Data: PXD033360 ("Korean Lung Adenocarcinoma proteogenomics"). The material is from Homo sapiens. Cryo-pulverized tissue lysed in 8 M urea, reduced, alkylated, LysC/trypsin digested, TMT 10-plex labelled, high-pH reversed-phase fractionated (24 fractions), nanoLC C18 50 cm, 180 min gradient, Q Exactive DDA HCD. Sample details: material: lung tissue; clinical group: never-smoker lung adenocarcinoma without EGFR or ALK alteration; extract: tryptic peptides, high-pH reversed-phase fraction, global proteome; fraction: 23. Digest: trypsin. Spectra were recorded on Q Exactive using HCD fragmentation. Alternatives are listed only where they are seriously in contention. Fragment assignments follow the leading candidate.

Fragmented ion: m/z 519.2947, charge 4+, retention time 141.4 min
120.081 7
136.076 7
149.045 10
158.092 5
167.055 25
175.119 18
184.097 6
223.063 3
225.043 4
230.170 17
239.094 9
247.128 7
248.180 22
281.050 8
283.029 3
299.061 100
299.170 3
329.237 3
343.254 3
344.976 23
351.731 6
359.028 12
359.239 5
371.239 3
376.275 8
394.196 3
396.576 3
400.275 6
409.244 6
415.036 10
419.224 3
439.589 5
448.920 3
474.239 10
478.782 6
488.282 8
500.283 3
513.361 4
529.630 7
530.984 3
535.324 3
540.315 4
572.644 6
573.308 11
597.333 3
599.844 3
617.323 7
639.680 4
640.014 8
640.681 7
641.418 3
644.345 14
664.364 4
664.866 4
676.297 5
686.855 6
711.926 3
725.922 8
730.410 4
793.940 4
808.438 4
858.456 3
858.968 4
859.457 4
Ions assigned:
175.119 y(1) +R
359.239 y(3) +AL
488.282 y(4) +E
617.323 y(5) +E
730.410 y(6) +L
859.457 y(7) +E
686.855 y(11)++
351.731 b(2)++ +[TMT6plex]-K[TMT6plex]D
409.244 b(3)++ +D
448.920 b(7)+++
793.940 b(9)++ +LE
529.630 b(9)+++
858.456 b(10)++ +E
572.644 b(10)+++
158.092 y(1)-NH3
478.782 b(4)-NH3++
535.324 b(5)-NH3++
599.844 b(6)-NH3++
664.364 b(7)-NH3++
230.170 intact tag
664.866 b(7)-NH3++ isotope
Suggested sequence: [TMT6plex]-K[TMT6plex]DDRIEELEEALR
ID confidence: 99%
Formula: C83[13C]8H154N22[15N]2O30 | Share of listed intensity explained: 25% | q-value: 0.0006 | Protein: ELKS/Rab6-interacting/CAST family member 1 (ERC1, Q8IUD2) | Location: 835-847 | Taxon: Homo sapiens | Measured neutral mass: 2073.150 Da | Residues the ladder does not order: K1-D2, R4-E6, A11-L12